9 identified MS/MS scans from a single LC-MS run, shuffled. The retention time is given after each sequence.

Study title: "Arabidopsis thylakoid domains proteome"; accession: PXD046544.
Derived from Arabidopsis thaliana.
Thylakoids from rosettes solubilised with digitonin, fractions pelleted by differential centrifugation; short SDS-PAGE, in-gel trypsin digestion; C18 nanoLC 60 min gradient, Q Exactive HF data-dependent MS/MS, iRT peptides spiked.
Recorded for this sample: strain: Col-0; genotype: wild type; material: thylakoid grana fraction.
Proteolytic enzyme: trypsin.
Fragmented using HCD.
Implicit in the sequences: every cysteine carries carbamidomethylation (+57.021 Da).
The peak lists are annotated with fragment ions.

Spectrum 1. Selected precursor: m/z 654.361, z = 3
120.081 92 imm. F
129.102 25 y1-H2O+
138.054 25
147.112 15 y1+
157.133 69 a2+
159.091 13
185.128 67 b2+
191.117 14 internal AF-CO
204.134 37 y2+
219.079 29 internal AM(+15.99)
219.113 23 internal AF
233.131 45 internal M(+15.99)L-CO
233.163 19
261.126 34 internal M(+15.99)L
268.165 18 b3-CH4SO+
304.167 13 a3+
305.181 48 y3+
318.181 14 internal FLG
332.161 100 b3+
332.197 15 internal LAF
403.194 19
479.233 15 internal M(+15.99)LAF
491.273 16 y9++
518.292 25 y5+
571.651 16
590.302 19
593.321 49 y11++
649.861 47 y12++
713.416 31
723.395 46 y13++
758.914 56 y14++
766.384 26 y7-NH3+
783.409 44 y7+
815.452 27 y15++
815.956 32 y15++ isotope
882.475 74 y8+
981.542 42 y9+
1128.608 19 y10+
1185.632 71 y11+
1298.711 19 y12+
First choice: LAM(+15.99)LAFLGFVVQHNVTGK
Certainty: near certain
Runners-up: none
Recorded at 51.6 min

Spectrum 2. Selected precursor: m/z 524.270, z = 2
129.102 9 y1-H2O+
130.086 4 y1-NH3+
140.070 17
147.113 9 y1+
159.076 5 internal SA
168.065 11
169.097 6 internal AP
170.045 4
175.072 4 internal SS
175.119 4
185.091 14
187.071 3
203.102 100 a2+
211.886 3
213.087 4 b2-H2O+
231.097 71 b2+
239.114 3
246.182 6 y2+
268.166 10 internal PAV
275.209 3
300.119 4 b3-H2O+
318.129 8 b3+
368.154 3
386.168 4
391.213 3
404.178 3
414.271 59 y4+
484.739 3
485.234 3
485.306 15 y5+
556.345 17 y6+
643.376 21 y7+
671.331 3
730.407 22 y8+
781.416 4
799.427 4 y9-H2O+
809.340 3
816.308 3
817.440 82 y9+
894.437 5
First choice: TESSSAAPAVK
Certainty: near certain
Runners-up: none
Recorded at 8.4 min

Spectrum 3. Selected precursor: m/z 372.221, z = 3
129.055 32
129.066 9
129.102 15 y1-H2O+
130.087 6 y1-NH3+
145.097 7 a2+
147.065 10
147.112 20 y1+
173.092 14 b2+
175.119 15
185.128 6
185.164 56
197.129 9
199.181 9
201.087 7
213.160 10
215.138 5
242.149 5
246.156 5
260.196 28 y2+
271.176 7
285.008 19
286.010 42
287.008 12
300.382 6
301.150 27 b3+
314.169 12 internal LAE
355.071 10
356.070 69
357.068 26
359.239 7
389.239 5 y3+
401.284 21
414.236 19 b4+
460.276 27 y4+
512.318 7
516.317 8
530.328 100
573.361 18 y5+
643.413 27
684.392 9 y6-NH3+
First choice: TAQLQLAEIK
Certainty: near certain
Runners-up: none
Recorded at 29.3 min

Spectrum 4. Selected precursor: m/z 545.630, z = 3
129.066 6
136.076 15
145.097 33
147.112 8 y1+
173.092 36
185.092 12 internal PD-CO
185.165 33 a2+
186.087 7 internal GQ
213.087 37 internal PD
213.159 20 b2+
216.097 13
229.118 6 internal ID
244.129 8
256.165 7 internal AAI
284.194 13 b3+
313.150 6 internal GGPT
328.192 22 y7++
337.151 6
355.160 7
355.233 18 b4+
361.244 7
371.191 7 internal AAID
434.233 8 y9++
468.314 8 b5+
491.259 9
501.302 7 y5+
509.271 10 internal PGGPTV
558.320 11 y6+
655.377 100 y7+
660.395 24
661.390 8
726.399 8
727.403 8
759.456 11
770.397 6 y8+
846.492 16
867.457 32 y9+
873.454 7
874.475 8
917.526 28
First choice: LVAAIDGQPDPGGPTVK
Certainty: near certain
Runners-up: none
Recorded at 25.9 min

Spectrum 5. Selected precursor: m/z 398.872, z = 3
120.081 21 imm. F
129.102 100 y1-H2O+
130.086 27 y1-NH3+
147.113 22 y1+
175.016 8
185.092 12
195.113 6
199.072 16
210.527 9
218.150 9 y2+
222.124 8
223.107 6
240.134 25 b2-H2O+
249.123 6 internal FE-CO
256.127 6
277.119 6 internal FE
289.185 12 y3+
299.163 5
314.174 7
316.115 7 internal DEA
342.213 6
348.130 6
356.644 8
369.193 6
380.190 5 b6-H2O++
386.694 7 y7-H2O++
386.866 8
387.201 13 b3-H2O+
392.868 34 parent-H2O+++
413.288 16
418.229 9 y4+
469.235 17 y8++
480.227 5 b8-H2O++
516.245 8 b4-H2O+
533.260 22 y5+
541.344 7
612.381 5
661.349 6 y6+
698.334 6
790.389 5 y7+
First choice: EKFEKDEAAK
Certainty: near certain
Runners-up: none
Recorded at 6.7 min

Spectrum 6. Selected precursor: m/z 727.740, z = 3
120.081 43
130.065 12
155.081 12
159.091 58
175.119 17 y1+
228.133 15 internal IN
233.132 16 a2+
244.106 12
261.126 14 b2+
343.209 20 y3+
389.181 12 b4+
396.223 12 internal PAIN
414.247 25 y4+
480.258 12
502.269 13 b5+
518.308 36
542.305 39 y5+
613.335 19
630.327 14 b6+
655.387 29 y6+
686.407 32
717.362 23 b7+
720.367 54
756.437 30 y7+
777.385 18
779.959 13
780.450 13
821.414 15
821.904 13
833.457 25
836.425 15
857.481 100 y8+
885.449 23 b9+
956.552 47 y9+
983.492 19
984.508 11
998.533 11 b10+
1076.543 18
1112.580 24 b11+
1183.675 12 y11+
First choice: M(+15.99)LGALQSPAINLVTTLQAPAR
Certainty: near certain
Runners-up: none
Recorded at 48.5 min

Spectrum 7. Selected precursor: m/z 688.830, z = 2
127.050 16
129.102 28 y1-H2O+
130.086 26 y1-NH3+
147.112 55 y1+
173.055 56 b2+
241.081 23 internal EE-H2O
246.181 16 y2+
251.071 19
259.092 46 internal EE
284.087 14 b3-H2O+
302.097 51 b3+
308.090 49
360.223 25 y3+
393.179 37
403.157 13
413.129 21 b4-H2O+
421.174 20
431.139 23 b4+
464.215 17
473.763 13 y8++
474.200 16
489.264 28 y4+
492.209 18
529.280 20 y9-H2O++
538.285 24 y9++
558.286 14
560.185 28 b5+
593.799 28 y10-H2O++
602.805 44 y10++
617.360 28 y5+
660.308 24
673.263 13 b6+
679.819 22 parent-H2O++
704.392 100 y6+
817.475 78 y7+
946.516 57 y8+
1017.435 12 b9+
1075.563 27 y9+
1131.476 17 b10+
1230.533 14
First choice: GDEEELSKENVK
Certainty: near certain
Runners-up: none
Recorded at 12.4 min

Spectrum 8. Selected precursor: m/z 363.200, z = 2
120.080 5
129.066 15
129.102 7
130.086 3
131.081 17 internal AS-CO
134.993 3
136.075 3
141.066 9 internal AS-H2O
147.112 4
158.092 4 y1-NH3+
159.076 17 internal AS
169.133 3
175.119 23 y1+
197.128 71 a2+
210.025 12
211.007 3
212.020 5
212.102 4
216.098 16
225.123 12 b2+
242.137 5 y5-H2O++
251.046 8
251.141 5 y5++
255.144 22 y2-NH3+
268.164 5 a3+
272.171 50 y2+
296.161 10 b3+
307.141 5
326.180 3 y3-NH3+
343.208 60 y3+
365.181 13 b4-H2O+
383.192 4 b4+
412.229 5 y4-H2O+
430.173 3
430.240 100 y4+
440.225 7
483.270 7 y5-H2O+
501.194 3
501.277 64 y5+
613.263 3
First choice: (-17.03)-QIASAPR
Certainty: near certain
Runners-up: none
Recorded at 15.3 min

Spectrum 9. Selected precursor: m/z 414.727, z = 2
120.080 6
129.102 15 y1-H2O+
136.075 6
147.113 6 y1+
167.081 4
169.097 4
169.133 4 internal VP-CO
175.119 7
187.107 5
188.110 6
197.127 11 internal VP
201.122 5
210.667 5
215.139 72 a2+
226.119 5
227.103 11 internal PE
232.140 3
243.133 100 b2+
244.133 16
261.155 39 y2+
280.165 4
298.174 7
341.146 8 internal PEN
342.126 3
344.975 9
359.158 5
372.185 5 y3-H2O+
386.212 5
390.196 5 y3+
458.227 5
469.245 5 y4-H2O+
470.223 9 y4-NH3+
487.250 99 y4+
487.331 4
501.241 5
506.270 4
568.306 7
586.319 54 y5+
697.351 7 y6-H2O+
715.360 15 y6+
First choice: LEVPENK
Certainty: near certain
Runners-up: none
Recorded at 13.7 min